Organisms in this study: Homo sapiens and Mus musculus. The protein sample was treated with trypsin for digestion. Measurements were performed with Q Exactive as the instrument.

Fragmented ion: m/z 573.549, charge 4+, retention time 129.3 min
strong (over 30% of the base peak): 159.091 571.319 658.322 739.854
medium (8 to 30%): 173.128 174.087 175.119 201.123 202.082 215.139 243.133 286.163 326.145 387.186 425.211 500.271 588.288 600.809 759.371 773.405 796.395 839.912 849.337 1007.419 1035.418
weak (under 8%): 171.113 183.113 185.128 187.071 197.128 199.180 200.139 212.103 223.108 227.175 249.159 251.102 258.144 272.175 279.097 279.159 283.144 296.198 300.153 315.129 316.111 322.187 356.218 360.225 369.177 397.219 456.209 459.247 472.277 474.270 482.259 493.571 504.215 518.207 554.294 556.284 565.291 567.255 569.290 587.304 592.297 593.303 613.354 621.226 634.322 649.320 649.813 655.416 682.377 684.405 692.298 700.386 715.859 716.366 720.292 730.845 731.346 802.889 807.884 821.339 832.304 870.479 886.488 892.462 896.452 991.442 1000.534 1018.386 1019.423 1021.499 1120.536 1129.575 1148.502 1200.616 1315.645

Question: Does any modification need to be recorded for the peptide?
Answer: Nope.

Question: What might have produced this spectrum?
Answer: {"SGIEILSLYDAENLGKEHFR": "99%"}

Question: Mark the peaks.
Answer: 175.119 y1 | 258.144 b3 | 300.153 int GIE | 315.129 int AEN | 316.111 int DAE | 322.187 y2 | 356.218 int IEI | 369.177 b4-H2O | 387.186 b4 | 459.247 y3 | 472.277 a5 | 482.259 b5-H2O | 493.571 y12+++ | 500.271 b5 | 556.284 y9-H2O++ | 565.291 y9++ | 569.290 precursor-NH3++++ | 588.288 y4 | 592.297 y10-NH3++ | 600.809 y10++ | 613.354 b6 | 649.320 y11-H2O++ | 649.813 y11-NH3++ | 658.322 y11++ | 682.377 b7-H2O | 700.386 b7 | 730.845 y12-H2O++ | 731.346 y12-NH3++ | 739.854 y12++ | 773.405 y6 | 796.395 y13++ | 839.912 y14++ | 886.488 y7 | 896.452 y15++ | 1000.534 y8 | 1129.575 y9 | 1200.616 y10 | 1315.645 y11